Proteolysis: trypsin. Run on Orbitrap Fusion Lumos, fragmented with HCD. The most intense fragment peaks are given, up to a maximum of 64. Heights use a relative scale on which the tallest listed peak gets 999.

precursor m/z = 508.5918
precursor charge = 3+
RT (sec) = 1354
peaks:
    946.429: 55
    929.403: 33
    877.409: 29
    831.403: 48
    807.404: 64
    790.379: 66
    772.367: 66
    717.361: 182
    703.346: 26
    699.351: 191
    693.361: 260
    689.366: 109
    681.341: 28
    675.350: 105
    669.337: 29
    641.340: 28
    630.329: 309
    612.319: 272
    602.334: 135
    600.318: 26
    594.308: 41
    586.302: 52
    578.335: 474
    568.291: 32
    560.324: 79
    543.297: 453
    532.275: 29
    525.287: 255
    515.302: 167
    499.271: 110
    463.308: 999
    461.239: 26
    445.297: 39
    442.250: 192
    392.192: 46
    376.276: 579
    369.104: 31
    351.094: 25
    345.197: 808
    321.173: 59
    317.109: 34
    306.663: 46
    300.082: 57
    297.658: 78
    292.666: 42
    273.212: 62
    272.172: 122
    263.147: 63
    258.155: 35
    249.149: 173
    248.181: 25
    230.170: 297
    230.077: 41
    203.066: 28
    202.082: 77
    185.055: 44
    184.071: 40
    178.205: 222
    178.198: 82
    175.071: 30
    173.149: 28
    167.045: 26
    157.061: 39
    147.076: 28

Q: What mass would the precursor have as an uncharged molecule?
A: That works out to 1522.754 Da: (m/z − 1.00728) × 3.

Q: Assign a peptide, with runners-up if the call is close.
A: (tmt)-DPTSSNDDSK(tmt)
Conf.: 0.99

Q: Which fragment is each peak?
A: {"463.308": "y2", "345.197": "b1", "376.276": "y1", "578.335": "y3", "543.297": "b3", "630.329": "b4", "230.170": "cleaved tag", "612.319": "b4-H2O", "693.361": "y4", "525.287": "b3-H2O", "442.250": "b2", "699.351": "b5-H2O", "717.361": "b5", "515.302": "a3", "602.334": "a4", "689.366": "a5", "675.350": "y4-H2O", "560.324": "y3-H2O", "202.082": "internal SN", "790.379": "y5-NH3", "807.404": "y5", "946.429": "b7", "831.403": "b6", "185.055": "internal DS-H2O", "230.077": "internal ND", "184.071": "internal SN-H2O", "157.061": "internal SS-H2O", "445.297": "y2-H2O", "317.109": "internal SND", "929.403": "b7-NH3", "175.071": "internal SS", "877.409": "y6-NH3", "147.076": "internal SS-CO", "203.066": "internal DS"}

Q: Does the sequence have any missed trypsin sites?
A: There are none.

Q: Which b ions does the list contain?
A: b1, b2, b3, b4, b5, b6 and b7.

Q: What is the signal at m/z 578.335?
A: The peak at m/z 578.335 is y3: the last 3 residues (DSK), charge 1+.

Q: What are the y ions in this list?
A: y1, y2, y3, y4 and y5.